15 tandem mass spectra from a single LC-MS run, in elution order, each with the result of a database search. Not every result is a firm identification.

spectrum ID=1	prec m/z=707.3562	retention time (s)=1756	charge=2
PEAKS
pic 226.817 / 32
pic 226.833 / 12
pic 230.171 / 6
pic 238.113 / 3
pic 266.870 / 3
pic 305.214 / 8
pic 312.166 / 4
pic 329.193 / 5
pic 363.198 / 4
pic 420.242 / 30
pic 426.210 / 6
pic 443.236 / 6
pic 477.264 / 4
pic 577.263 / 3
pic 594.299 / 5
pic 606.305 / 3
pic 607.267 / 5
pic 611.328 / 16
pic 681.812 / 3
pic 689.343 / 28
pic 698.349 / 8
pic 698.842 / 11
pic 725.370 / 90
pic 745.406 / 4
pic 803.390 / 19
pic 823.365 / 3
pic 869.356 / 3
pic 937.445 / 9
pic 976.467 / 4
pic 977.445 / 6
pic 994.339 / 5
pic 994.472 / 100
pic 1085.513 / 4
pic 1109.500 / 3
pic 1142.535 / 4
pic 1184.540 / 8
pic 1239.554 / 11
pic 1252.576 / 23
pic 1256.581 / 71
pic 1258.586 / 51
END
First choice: (+304.21)-DGPDNPANGPR - 99%
What each peak is: y10+ (994.472), y7+ (725.370), b1+ (420.242), b4+ (689.343), b5+ (803.390), y6+ (611.328), precursor-NH3++ (698.842), y9+ (937.445), precursor-H2O++ (698.349), intact tag (305.214), y10-NH3+ (977.445), y4-NH3+ (426.210), y4+ (443.236), y6-NH3+ (594.299), y3+ (329.193), y3-NH3+ (312.166), y10-H2O+ (976.467), b2+ (477.264), b9+ (1142.535), b8+ (1085.513), y8-NH3+ (823.365)

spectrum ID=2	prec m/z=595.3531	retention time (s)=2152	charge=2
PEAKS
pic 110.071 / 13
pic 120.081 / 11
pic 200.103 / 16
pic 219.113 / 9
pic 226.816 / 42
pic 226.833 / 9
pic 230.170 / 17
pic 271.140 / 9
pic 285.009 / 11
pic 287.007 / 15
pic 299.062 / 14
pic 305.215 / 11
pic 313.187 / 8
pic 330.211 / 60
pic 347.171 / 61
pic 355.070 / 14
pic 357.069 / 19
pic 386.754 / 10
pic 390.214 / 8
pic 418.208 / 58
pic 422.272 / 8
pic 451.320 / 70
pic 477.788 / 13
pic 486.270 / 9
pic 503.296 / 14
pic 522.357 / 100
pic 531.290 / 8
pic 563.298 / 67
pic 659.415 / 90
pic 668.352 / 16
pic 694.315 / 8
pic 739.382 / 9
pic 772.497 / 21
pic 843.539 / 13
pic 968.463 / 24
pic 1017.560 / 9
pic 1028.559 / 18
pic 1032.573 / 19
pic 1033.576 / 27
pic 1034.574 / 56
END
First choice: FAQAIHAK(+304.21) - 99%
What each peak is: y2+ (522.357), y3+ (659.415), y1+ (451.320), b3+ (347.171), b4+ (418.208), y4+ (772.497), b6+ (668.352), AQ internal (200.103), a5+ (503.296), y6-NH3++ (477.788), y5+ (843.539), imm(H) (110.071), imm(F) (120.081), intact tag (305.215), y4++ (386.754), b7+ (739.382), b2+ (219.113), AQA internal (271.140), a4+ (390.214), QAI internal (313.187), y5++ (422.272), b5+ (531.290)

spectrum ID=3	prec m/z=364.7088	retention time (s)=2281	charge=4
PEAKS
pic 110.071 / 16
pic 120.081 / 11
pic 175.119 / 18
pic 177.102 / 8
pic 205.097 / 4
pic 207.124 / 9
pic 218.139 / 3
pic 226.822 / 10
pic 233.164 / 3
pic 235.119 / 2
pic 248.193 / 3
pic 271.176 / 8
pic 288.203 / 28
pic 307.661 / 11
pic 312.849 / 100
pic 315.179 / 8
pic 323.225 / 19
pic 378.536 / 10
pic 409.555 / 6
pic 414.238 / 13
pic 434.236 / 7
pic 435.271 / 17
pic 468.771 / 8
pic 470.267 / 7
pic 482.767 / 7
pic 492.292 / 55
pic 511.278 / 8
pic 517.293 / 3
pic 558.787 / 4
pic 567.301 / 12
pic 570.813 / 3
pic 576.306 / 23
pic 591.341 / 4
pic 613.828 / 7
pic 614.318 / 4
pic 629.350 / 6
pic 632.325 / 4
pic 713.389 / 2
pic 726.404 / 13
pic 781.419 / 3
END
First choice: (+304.21)-Q(-17.03)TGRPHGFLR - 70%
What each peak is: y4+ (492.292), y2+ (288.203), y1+ (175.119), y3+ (435.271), imm(H) (110.071), b5++ (414.238), y6+ (726.404), imm(F) (120.081), PH-CO internal (207.124), GF-CO internal (177.102), b7++ (511.278), y5++ (315.179), y2-NH3+ (271.176), y8++ (470.267), b6++ (482.767), y5+ (629.350), GF internal (205.097), b2+ (517.293), y3++ (218.139), PH internal (235.119), b4-NH3+ (713.389)

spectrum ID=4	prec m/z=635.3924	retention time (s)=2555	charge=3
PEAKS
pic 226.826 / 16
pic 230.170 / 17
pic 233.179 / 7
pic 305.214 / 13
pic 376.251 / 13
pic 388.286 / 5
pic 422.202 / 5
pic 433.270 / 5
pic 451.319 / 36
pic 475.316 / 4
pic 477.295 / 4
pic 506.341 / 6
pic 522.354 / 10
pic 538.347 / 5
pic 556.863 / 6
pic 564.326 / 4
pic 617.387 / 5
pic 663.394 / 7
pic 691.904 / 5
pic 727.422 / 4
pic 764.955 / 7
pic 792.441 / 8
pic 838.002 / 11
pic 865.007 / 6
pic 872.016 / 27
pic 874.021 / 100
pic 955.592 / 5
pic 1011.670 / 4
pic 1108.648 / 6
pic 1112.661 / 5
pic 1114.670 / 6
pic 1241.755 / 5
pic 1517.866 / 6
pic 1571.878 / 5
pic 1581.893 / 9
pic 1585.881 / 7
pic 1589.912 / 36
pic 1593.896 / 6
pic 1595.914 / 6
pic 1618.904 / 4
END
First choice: (+304.21)-ATSVQ(+0.98)TGK(+304.21)AK(+304.21) - 99%
What each peak is: y1+ (451.319), b1+ (376.251), intact tag (305.214), y2+ (522.354), b5+ (792.441), b4+ (663.394), y9++ (764.955), y4++ (506.341), y5++ (556.863), b8++ (691.904), y6+ (1241.755), b3+ (564.326), b2+ (477.295), b9++ (727.422), y4+ (1011.670)

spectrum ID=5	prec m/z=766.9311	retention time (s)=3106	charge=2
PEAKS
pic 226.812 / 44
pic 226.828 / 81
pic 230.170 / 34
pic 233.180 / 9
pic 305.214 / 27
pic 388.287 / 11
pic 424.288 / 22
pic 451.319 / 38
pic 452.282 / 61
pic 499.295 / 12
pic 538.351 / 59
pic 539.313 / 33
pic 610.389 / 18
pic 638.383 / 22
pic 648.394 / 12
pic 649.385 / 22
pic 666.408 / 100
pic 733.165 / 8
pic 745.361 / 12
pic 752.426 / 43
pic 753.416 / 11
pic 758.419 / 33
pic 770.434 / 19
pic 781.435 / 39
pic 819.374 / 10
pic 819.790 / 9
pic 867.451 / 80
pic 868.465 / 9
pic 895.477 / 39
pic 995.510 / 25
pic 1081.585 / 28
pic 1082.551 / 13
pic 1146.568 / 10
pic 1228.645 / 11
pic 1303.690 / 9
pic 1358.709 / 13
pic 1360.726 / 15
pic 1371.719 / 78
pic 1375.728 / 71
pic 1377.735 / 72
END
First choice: (+304.21)-FSVNN(+0.98)QSK(+304.21) - 99%
What each peak is: y3+ (666.408), b5+ (867.451), b1+ (452.282), y2+ (538.351), b4+ (752.426), y4+ (781.435), y5+ (895.477), y1+ (451.319), b2+ (539.313), precursor-NH3++ (758.419), y7+ (1081.585), intact tag (305.214), b6+ (995.510), y3-NH3+ (649.385), a1+ (424.288), b3+ (638.383), a3+ (610.389), b7+ (1082.551), y3-H2O+ (648.394)

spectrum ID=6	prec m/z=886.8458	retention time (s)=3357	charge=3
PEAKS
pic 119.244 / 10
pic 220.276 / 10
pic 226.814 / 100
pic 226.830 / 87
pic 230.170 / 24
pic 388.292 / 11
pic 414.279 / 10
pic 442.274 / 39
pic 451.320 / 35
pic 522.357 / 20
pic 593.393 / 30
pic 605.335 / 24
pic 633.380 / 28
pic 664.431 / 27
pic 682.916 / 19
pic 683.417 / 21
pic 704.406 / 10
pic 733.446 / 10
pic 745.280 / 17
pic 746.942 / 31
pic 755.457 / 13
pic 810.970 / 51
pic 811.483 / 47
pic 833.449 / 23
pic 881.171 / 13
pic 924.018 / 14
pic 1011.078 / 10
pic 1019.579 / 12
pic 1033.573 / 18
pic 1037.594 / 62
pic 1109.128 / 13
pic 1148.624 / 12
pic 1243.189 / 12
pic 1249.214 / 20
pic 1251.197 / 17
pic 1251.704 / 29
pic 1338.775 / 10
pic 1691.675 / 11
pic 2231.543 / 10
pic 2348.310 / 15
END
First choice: (+304.21)-HYVEK(+304.21)VQQPEFAAAK(+304.21) as its M+1 isotope - 99%
What each peak is: y7+ (1037.594), b8++ (810.970), b1+ (442.274), y1+ (451.320), b7++ (746.942), y3+ (593.393), b5++ (633.380), y4+ (664.431), b2+ (605.335), b4+ (833.449), b6++ isotope (683.417), y2+ (522.357), b6++ (682.916), b10++ (924.018), y8-NH3+ (1148.624), y7-H2O+ (1019.579), b3+ (704.406), a1+ (414.279)

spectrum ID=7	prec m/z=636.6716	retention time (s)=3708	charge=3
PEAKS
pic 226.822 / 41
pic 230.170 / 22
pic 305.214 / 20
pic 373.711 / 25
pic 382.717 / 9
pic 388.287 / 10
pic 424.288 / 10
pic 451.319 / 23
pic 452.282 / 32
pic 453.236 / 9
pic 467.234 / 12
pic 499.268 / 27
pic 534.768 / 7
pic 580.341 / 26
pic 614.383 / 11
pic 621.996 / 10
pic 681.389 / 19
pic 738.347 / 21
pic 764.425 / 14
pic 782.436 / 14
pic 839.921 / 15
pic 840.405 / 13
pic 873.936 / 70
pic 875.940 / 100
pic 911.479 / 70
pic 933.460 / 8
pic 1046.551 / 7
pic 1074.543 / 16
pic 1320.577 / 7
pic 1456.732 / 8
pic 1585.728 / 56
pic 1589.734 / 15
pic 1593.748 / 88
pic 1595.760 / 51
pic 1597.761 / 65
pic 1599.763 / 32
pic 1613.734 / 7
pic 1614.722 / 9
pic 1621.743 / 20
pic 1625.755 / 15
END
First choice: unassigned

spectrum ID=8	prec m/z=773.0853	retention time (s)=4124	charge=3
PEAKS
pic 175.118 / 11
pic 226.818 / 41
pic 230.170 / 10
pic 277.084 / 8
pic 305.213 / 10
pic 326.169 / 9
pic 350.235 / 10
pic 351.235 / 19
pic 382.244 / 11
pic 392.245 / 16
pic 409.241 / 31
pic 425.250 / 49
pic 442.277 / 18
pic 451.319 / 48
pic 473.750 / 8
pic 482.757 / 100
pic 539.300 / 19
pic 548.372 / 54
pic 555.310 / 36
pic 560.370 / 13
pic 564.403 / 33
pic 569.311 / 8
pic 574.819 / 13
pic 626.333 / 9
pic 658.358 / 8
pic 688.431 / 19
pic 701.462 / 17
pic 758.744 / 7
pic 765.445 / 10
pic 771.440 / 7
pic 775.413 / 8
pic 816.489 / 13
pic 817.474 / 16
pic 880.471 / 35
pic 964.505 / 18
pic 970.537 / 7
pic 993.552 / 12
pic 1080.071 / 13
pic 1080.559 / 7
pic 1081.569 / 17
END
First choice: (+304.21)-SYPLDIHNEQDHLK(+304.21) - 75%
What each peak is: y1+ (451.319), b2+ (555.310), b5+ (880.471), y2+ (564.403), y3++ (351.235), y3+ (701.462), b1+ (392.245), y4+ (816.489), b6+ (993.552), b4+ (765.445), intact tag (305.213), PLD internal (326.169)

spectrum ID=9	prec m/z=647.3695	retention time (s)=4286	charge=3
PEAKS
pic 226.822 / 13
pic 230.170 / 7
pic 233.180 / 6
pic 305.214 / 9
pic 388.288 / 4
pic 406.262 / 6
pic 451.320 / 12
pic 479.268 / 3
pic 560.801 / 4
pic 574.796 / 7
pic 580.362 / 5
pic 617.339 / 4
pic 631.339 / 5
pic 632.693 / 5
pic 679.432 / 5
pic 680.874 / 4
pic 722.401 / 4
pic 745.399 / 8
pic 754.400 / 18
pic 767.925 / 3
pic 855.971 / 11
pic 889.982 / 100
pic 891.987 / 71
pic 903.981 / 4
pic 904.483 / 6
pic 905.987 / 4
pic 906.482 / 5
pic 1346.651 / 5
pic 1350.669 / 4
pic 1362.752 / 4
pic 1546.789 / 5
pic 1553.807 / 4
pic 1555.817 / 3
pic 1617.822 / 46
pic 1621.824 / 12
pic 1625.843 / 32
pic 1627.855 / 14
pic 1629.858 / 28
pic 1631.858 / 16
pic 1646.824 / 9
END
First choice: not identified

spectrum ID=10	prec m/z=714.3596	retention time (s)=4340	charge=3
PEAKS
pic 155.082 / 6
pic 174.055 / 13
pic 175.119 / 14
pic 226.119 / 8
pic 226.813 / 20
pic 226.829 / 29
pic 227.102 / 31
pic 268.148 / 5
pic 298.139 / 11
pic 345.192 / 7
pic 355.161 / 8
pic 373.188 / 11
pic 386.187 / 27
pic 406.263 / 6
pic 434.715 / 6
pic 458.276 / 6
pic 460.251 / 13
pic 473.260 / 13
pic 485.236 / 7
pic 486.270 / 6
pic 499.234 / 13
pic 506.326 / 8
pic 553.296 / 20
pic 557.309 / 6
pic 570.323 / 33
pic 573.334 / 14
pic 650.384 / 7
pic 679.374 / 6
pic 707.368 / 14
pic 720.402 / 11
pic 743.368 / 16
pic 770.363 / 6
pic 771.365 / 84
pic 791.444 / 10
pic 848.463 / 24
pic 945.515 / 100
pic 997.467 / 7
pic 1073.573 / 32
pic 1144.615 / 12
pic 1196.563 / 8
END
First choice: (+304.21)-TM(+15.99)W(+31.99)PEAGAPGAFIAVDR - 90%
What each peak is: y9+ (945.515), b3+ (771.365), y11+ (1073.573), PE internal (227.102), y8+ (848.463), b2+ (553.296), a3+ (743.368), y1+ (175.119), b3-CH4SO+ (707.368), y5+ (573.334), y4+ (460.251), y9++ (473.260), y12+ (1144.615), y6+ (720.402), PGAF internal (373.188), PEA internal (298.139), y7+ (791.444), GAP internal (226.119), PEAG internal (355.161), b8+ (1196.563), b5+ (997.467), b1+ (406.263), PGAFIA internal (557.309), PGAFI internal (486.270), PG internal (155.082)

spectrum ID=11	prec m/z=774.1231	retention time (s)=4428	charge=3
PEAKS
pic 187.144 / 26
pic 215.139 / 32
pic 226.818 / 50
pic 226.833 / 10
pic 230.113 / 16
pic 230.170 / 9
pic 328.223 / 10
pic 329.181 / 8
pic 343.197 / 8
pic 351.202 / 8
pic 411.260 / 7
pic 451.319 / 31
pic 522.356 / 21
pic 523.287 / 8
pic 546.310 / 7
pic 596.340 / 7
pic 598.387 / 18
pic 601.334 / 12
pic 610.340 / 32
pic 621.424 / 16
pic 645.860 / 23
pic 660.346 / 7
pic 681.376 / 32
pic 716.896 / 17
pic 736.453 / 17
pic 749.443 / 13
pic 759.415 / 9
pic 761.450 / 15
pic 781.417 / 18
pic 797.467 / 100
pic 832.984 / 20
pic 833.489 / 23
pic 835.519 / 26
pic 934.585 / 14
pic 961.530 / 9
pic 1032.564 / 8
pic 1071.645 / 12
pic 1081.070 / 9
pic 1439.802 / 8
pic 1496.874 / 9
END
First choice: TLLTQVAPPGVTAHVVDVAK(+304.21) - 99%
What each peak is: y13++ (797.467), b2+ (215.139), y1+ (451.319), y5+ (835.519), a2+ (187.144), y14++ isotope (833.489), y2+ (522.356), y14++ (832.984), y4+ (736.453), TQ internal (230.113), y3+ (621.424), y6+ (934.585), y7+ (1071.645), b3+ (328.223), b10-NH3+ (961.530), y12+ (1496.874), TQV internal (329.181), PPGV internal (351.202), PPGVTA internal (523.287), LTQ internal (343.197), b4-H2O+ (411.260)

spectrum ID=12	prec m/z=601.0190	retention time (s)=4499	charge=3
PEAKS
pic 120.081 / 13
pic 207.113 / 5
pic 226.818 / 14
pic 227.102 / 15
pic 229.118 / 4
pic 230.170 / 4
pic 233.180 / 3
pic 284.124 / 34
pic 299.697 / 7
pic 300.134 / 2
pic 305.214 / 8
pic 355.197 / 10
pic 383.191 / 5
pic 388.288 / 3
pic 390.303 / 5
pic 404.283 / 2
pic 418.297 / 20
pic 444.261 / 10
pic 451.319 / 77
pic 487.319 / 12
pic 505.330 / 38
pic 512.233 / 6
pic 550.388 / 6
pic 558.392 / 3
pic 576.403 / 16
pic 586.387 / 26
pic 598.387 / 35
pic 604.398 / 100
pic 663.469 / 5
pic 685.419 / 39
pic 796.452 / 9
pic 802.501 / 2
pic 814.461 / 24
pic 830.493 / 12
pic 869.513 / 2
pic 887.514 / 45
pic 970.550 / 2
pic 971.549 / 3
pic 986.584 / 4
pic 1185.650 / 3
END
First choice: (+304.21)-ISVPEGVESFK(+304.21) as its M+1 isotope - 99%
What each peak is: b3+ (604.398), y1+ (451.319), b6+ (887.514), y3+ (685.419), b2+ (505.330), y2+ (598.387), PEG internal (284.124), b3-H2O+ (586.387), y4+ (814.461), b1+ (418.297), a3+ (576.403), PE internal (227.102), imm(F) (120.081), b5+ (830.493), b2-H2O+ (487.319), y4-H2O+ (796.452), intact tag (305.214), y2++ (299.697), PEGVE internal (512.233), a1+ (390.303), VPEG internal (383.191), b7+ (986.584), VE internal (229.118), y6+ isotope (971.549), y6+ (970.550), a5+ (802.501)

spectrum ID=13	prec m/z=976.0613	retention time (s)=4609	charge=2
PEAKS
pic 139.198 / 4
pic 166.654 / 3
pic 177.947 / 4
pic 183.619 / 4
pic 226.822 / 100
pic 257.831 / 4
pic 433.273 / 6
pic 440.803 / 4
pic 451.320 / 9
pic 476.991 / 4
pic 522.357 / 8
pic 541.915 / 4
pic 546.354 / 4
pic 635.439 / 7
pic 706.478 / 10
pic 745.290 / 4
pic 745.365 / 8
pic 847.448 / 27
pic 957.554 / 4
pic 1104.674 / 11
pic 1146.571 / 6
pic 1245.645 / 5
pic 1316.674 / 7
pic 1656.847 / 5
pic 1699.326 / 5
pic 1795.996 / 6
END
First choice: (+304.21)-QLGEDPW(+15.99)VAIAK(+304.21) - 65%; (+304.21)-QLGEDP(+15.99)WVAIAK(+304.21) - 10%
The peaks do not settle the modification site.
What each peak is for the first candidate: b5+ (847.448), y7+ (1104.674), y4+ (706.478), y1+ (451.320), y2+ (522.357), y3+ (635.439), b9+ (1316.674), b7+ (1146.571), b1+ (433.273), b8+ (1245.645), b2+ (546.354)

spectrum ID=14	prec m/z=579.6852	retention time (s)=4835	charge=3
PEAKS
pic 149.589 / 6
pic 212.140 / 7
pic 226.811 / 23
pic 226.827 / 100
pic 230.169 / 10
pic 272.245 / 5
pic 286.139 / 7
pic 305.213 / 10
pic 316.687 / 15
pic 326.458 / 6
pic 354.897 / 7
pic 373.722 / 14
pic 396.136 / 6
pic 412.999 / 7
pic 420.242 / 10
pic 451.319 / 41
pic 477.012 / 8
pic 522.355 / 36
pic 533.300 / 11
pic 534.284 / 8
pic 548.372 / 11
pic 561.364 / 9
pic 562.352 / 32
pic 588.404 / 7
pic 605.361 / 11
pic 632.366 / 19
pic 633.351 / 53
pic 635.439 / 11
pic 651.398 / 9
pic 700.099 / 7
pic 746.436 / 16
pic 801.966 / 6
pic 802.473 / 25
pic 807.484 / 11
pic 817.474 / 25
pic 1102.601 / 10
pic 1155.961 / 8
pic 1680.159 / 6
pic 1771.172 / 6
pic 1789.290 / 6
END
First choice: (+304.21)-N(+0.98)NVLALGDLAK(+304.21) - 95%
What each peak is: b3+ (633.351), y1+ (451.319), y2+ (522.355), b5+ (817.474), b4+ (746.436), a3+ (605.361), y5+ (807.484), y3+ (635.439), intact tag (305.213), b8+ (1102.601), b1+ (420.242), b2+ (534.284), LGD internal (286.139)

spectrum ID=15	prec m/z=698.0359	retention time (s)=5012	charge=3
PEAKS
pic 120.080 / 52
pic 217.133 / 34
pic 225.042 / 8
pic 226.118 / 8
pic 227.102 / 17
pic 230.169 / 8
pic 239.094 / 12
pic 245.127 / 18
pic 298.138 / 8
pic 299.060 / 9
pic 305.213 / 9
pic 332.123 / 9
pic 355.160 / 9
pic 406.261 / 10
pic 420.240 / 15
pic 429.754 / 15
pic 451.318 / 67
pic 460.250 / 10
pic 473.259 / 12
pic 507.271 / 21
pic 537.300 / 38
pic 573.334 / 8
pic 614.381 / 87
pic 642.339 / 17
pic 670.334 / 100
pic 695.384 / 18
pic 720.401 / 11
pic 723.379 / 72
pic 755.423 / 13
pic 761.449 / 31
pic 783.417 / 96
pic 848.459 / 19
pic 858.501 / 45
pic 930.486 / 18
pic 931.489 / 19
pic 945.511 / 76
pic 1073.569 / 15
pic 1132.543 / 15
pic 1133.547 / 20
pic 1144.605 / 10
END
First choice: (+304.21)-DSYIFSDTPFYK(+304.21) as its M+1 isotope - 99%
What each peak is: b3+ (670.334), b4+ (783.417), y2+ (614.381), y1+ (451.318), imm(F) (120.080), y4+ (858.501), PF-CO internal (217.133), y3+ (761.449), b2+ (507.271), b7+ isotope (1133.547), b5+ isotope (931.489), PF internal (245.127), b5+ (930.486), a3+ (642.339), b1+ (420.240), b7+ (1132.543), y4++ (429.754), a4+ (755.423), intact tag (305.213)

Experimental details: The digestion used trypsin. Mass spectrometer: Orbitrap Fusion Lumos.